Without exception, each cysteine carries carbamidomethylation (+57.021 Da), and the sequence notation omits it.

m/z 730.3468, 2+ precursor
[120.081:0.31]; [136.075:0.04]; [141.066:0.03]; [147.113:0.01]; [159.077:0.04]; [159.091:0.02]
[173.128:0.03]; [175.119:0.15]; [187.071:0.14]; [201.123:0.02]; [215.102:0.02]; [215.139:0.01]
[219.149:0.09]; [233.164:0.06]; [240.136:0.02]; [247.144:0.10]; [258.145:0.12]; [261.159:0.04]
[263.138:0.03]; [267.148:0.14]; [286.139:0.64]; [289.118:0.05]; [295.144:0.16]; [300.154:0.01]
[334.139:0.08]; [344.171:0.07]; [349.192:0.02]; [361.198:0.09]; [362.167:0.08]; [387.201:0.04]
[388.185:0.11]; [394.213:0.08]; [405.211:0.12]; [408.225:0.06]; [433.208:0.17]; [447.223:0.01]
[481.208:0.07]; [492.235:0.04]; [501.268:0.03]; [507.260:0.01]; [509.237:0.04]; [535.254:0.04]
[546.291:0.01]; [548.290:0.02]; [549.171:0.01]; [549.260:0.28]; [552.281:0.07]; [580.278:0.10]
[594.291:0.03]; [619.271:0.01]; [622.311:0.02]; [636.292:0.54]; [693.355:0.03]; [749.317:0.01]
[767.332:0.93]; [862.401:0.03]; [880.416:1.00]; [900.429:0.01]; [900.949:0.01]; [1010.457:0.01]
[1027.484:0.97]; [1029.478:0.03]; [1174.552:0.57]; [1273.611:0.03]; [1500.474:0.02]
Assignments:
y(1): 175.119
y(2): 361.198
y(3): 492.235
y(4): 549.260
y(5): 636.292
y(6): 767.332
y(7): 880.416
y(8): 1027.484
y(9): 1174.552
y(10): 1273.611
b(2): 187.071
b(3): 286.139
b(4): 433.208
b(5): 580.278
b(6): 693.355
y(2)-NH3: 344.171
y(5)-NH3: 619.271
y(6)-H2O: 749.317
y(7)-H2O: 862.401
y(8)-NH3: 1010.457
a(2): 159.077
a(3): 258.145
a(4): 405.211
a(5): 552.281
int. DV: 215.102
int. VF-CO: 219.149
int. FL-CO: 233.164
int. VF: 247.144
int. FL: 261.159
int. FF-CO: 267.148
int. FF: 295.144
int. VFF: 394.213
int. FFL: 408.225
int. DVFF: 509.237
immonium F: 120.081
immonium W: 159.091
Candidates:
#1 ADVFFLMSGMWR [almost certain]
PTMs: none | Molecular formula: C68H98N16O16S2 | Calculated mass: 1458.6788 Da | Backbone bonds with an ion: 10 of 11 | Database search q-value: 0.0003

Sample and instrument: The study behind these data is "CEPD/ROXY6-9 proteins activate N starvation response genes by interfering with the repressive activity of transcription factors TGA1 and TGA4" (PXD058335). The sample comes from Arabidopsis thaliana. enzyme=trypsin. The peptides were measured on Q Exactive HF. Fragment m/z values are singly charged equivalents where a charge could be assigned, and as recorded otherwise.